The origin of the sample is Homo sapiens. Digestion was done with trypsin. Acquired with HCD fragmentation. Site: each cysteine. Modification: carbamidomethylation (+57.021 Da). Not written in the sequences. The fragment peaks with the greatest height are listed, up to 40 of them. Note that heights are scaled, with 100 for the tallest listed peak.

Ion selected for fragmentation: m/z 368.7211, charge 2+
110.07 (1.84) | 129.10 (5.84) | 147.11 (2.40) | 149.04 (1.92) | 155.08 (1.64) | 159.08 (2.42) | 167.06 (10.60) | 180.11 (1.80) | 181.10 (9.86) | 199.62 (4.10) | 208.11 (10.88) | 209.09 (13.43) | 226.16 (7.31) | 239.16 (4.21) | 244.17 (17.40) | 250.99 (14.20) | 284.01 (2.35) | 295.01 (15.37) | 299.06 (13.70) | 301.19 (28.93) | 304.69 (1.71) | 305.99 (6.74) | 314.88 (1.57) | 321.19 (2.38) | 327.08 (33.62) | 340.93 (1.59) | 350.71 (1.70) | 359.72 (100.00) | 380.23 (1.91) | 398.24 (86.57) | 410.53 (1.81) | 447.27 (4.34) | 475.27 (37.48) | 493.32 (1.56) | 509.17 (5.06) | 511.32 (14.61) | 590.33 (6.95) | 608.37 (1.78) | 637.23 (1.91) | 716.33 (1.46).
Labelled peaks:
147.11  y1 +K
244.17  y2 +P
301.19  y3 +G
398.24  y4 +P
199.62  y4²⁺
511.32  y5 +L
608.37  y6 +P
304.69  y6²⁺
590.33  b6
129.10  y1-H2O
226.16  y2-H2O
380.23  y4-H2O
208.11  b2-H2O
209.09  b2-NH3
321.19  b3-H2O
475.27  b5-H2O
359.72  parent-H2O²⁺
155.08  internal-PG
Call: QPLPGPK [99%]
Modified residues: none; Elemental formula: C34H57N9O9; Monoisotopic mass: 735.4279 Da; Precursor mass error: -0.4 ppm; Matched intensity: 71%; Cleavages seen: 6 of 6; Measured neutral mass: 735.428 Da